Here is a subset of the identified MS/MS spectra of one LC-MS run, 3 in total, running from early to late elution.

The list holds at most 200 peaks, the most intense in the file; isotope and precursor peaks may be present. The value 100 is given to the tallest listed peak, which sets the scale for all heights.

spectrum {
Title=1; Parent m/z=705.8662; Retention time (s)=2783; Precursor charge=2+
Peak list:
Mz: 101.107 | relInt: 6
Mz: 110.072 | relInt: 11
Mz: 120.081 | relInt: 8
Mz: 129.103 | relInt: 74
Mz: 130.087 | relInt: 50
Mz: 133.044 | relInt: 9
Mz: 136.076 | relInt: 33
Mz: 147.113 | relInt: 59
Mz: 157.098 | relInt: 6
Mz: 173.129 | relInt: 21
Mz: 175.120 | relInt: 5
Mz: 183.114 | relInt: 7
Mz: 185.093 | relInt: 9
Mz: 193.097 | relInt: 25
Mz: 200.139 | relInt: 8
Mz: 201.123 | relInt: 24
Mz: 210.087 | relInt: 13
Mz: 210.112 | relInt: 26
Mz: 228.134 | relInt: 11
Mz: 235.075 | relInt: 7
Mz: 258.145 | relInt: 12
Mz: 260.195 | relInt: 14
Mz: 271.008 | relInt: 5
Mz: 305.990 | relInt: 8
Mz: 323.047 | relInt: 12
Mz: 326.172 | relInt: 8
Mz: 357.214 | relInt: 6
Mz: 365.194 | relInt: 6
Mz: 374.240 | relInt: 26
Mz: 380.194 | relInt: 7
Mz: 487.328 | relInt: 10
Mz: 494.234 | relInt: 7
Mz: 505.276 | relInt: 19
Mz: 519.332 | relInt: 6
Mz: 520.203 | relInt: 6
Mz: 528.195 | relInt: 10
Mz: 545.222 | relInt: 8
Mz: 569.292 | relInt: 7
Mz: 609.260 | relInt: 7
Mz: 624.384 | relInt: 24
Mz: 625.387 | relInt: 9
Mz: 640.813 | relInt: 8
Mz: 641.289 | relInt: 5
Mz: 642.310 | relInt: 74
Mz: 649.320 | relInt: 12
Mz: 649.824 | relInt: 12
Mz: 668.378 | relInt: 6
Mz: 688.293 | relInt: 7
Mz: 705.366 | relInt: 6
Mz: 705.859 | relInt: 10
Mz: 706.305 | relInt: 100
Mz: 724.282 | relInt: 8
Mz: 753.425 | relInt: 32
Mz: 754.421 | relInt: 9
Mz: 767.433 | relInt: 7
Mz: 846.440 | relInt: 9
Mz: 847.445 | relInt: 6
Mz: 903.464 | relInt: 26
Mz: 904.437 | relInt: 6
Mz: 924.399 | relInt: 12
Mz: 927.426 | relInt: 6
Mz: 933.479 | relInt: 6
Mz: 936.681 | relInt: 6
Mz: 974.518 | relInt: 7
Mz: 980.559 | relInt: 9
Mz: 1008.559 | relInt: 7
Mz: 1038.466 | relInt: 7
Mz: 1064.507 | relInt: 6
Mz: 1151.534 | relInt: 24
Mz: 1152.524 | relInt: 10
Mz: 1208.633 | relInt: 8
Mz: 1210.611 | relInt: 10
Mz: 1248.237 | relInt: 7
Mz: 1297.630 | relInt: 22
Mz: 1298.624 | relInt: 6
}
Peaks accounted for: y1+ +K 147.113; y2+ +I 260.195; y3+ +N 374.240; y4+ +I 487.328; y5+ +H 624.384; y6+ +E 753.425; y8+ +NL 980.559; y10+ +DD 1210.611; y11+ +S 1297.630; y11++ 649.320; b2+ +IS 201.123; b5+ +DDN 545.222; b8+ +LEH 924.399; b10+ +IN 1151.534; y1-H2O+ 129.103; y1-NH3+ 130.087; y3-NH3+ 357.214; y11-NH3++ 640.813; b2-H2O+ 183.114; b5-NH3+ 528.195; b6-NH3+ 641.289; a2+ 173.129; internal-NL-CO 200.139; internal-NL 228.134; internal-HIN 365.194; internal-LEH 380.194; internal-NLEH 494.234; K immonium 101.107; H immonium 110.072; y5+ iso1 625.387; y11++ iso1 649.824; y11+ iso1 1298.624
Leading candidate: ISDDNLEHINIK
Estimated confidence: confident
Taxon: Clostridioides difficile; Precursor neutral mass: 1409.718 Da
Likely co-fragmented peptide: KDPDIVVC[+57.0215]TNAGGGNLTGTAR/3 at m/z 706.02, with y1+ 175.120; y5+ 505.276; b5+ 569.292; b7+ 767.433; y9+ 846.440; y10+ 903.464

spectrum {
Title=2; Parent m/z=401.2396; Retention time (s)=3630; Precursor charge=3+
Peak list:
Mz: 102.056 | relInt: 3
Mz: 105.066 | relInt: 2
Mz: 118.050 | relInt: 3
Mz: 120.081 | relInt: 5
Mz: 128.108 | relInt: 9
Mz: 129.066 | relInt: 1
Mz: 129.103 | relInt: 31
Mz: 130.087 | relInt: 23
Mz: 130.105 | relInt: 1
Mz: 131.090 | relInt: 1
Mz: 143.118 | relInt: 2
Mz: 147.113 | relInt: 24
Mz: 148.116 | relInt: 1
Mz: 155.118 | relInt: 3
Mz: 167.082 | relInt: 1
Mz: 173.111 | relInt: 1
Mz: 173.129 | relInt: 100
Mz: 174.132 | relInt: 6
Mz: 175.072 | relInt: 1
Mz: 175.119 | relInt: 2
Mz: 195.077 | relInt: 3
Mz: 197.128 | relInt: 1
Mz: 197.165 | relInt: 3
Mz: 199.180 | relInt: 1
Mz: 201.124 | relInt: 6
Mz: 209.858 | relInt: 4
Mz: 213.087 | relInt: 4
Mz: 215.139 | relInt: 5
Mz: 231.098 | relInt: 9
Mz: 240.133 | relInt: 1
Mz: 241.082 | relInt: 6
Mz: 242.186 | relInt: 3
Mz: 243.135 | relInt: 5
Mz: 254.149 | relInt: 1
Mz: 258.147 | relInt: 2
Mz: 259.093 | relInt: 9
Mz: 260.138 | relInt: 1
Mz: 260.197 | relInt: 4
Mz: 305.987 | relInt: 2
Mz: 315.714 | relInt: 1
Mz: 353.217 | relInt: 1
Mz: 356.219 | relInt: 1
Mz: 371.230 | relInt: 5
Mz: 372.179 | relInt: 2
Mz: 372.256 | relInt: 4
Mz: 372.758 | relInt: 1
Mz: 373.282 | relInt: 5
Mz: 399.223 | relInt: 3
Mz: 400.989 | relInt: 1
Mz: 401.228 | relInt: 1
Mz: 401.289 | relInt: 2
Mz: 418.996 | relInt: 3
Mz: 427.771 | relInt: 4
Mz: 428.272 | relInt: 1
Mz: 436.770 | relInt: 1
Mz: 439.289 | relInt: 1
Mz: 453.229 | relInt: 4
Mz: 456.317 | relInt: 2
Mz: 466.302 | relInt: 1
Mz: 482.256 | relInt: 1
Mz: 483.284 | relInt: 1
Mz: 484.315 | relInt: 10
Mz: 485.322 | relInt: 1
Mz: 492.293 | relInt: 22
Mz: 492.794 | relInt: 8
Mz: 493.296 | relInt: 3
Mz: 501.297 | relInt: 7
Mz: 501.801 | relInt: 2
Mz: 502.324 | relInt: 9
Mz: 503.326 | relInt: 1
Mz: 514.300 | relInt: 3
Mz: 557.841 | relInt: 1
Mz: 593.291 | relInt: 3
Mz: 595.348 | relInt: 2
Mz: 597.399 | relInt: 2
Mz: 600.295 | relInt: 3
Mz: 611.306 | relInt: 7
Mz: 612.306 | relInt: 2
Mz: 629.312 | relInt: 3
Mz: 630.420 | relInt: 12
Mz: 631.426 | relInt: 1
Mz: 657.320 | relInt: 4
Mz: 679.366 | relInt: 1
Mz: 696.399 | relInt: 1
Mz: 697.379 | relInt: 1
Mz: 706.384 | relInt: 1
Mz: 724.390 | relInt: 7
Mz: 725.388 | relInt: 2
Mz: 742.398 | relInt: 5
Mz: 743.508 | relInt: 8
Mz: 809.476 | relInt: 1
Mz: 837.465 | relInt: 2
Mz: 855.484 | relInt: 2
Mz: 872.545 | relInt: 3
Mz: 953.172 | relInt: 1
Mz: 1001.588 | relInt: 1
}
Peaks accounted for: y1+ +K 147.113; y2+ +I 260.197; y3+ +L 373.282; y4+ +E 502.324; y5+ +K 630.420; y5++ 315.714; y6+ +I 743.508; y6++ 372.256; y7+ +E 872.545; y8+ +E 1001.588; y8++ 501.297; y9++ +I 557.841; b2+ +SI 201.124; y1-H2O+ 129.103; y1-NH3+ 130.087; y2-H2O+ 242.186; y4-H2O+ 484.315; y7-H2O++ 427.771; y8-H2O++ 492.293; a2+ 173.129; internal-IE-CO 215.139; internal-EE-CO 231.098; internal-KE-H2O 240.133; internal-EE-H2O 241.082; internal-IE 243.135; internal-KE 258.147; internal-EE 259.093; internal-EIK-H2O 353.217; internal-ELI 356.219; internal-EIK 371.230; internal-IEE 372.179; E immonium 102.056; y1-H2O+ iso1 130.105; y1-NH3+ iso1 131.090; y1+ iso1 148.116; a2+ iso1 174.132; y6++ iso1 372.758; y7-H2O++ iso1 428.272; y4-H2O+ iso1 485.322; y8-H2O++ iso1 492.794; y8-H2O++ iso2 493.296; y8++ iso1 501.801; y4+ iso1 503.326; y5+ iso1 631.426
Leading candidate: SIEEIKELIK
Estimated confidence: confident
Taxon: Clostridioides difficile; Precursor neutral mass: 1200.697 Da

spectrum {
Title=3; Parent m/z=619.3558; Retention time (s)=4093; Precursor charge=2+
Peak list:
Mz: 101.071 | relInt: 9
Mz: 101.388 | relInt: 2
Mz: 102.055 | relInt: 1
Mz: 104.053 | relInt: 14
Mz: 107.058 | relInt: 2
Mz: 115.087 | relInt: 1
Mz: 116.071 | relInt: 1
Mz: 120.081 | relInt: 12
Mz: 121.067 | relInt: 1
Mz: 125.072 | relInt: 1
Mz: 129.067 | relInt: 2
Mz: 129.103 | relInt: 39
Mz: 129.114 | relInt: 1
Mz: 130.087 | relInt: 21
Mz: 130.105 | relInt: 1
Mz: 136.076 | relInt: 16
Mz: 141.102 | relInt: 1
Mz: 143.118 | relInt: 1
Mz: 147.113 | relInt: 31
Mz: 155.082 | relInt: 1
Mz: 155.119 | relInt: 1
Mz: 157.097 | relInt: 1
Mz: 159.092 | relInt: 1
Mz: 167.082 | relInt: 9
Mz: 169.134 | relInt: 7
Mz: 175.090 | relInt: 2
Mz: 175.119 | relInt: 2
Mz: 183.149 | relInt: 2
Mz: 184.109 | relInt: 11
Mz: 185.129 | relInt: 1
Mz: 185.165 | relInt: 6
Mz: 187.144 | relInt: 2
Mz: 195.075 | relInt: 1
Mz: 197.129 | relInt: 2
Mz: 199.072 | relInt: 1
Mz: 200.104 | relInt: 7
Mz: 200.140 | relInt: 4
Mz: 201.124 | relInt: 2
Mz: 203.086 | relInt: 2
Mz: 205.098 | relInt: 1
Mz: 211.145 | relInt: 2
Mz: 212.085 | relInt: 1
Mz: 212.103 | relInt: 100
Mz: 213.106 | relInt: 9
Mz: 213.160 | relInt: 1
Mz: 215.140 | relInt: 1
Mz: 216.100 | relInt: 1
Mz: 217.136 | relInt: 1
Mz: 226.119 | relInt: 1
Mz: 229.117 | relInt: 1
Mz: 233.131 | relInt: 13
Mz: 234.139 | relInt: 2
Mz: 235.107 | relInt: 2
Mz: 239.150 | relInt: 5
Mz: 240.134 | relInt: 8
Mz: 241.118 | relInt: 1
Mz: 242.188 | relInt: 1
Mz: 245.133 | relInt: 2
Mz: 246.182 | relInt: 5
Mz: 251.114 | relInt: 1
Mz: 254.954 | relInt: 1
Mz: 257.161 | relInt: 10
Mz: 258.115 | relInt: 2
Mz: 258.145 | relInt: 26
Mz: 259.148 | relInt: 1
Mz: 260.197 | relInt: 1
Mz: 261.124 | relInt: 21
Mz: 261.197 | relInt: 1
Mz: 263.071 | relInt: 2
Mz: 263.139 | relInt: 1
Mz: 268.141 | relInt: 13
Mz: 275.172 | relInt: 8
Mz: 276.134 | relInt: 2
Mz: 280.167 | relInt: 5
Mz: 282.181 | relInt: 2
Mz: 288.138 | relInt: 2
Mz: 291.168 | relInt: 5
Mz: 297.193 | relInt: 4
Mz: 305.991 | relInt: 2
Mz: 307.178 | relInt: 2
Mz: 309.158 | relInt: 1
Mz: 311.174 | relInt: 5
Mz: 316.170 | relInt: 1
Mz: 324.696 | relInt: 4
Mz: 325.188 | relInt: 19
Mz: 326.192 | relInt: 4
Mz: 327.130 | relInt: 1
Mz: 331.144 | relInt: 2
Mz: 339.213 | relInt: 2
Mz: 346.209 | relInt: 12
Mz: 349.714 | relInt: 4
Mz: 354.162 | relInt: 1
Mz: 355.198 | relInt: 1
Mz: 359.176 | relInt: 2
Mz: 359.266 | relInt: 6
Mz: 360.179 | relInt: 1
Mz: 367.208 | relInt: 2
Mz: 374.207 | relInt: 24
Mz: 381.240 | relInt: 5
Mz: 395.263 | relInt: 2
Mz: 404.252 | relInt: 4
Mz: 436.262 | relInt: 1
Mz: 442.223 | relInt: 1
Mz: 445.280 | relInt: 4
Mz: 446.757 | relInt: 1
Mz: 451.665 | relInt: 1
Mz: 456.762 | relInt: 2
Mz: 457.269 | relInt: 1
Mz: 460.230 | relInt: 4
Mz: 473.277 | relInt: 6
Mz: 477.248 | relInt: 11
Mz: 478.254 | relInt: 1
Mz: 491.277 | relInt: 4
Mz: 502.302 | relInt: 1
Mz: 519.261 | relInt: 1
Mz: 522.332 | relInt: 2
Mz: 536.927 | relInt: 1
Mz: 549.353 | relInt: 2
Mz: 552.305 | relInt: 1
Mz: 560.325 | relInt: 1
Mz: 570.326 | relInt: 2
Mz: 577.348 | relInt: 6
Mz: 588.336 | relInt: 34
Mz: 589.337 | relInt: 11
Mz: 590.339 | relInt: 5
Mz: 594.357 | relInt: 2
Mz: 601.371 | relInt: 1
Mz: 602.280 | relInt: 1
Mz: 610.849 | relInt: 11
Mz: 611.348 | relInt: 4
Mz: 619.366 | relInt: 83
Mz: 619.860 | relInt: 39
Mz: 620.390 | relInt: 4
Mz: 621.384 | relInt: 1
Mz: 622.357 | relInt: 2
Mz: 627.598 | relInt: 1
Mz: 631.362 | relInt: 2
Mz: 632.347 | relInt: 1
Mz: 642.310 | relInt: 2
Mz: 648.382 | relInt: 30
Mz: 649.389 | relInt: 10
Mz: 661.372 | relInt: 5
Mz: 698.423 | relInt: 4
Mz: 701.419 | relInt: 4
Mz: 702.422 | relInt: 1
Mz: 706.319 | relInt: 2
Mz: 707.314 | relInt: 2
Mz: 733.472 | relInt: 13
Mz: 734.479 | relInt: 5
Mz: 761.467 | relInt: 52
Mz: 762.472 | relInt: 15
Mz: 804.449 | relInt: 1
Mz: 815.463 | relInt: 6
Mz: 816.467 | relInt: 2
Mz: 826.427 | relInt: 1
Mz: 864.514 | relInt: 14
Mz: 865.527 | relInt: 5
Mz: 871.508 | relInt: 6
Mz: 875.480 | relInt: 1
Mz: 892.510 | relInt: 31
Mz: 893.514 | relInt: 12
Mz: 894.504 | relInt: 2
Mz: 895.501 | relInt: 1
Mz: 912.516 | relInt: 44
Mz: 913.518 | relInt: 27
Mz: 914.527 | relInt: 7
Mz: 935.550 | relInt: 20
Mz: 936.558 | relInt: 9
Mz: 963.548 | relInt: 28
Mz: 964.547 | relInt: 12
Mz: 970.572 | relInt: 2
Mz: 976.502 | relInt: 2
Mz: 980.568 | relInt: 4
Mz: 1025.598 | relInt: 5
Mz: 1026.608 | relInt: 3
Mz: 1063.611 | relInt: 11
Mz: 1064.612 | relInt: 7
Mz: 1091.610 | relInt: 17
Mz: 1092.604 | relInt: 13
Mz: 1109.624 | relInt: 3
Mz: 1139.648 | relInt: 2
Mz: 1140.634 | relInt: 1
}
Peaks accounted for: y1+ +K 147.113; y2+ +Q 275.172; y3+ +A 346.209; y4+ +M 477.248; y6+ +AI 661.372; y8+ +PL 871.508; y8++ 436.262; y9+ +V 970.572; b2+ +[-17.0265]-QR 268.141; b3+ +V 367.208; b5+ +PL 577.348; b6+ +A 648.382; b6++ 324.696; b7+ +I 761.467; b7++ 381.240; b8+ +M 892.510; b8++ 446.757; b9+ +A 963.548; b10+ +Q 1091.610; y1-H2O+ 129.103; y1-NH3+ 130.087; y2-H2O+ 257.161; y2-NH3+ 258.145; b2-NH3+ 251.114; b5-NH3+ 560.325; b6-NH3+ 631.362; b8-NH3+ 875.480; a3+ 339.213; a5+ 549.353; a6+ 620.390; a7+ 733.472; a8+ 864.514; a9+ 935.550; a10+ 1063.611; p-NH3++ 610.849; internal-PLA 282.181; internal-AIM 316.170; internal-MAQ 331.144; internal-PLAI 395.263; Q immonium 101.071; M immonium 104.053; R immonium 129.114; y1-H2O+ iso1 130.105; y2-NH3+ iso1 259.148; y4+ iso1 478.254; p-NH3++ iso1 611.348; b6+ iso1 649.389; a7+ iso1 734.479; b7+ iso1 762.472; b8+ iso1 893.514; a9+ iso1 936.558; b9+ iso1 964.547; a10+ iso1 1064.612; b10+ iso1 1092.604
Leading candidate: [-17.0265]-QRVPLAIMAQK
Estimated confidence: confident
Taxon: Clostridioides difficile; Precursor neutral mass: 1236.697 Da

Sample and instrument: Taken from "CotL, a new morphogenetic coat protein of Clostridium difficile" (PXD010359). The sample is from Clostridioides difficile 630. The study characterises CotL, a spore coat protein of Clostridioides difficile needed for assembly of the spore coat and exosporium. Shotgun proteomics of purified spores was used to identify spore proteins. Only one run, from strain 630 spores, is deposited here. Recorded for this sample: strain: 630; material: spores; extract: total spore proteins, urea 8 M. Enzyme used for proteolysis: trypsin. The instrument in this experiment was Q Exactive HF; ions were fragmented by HCD.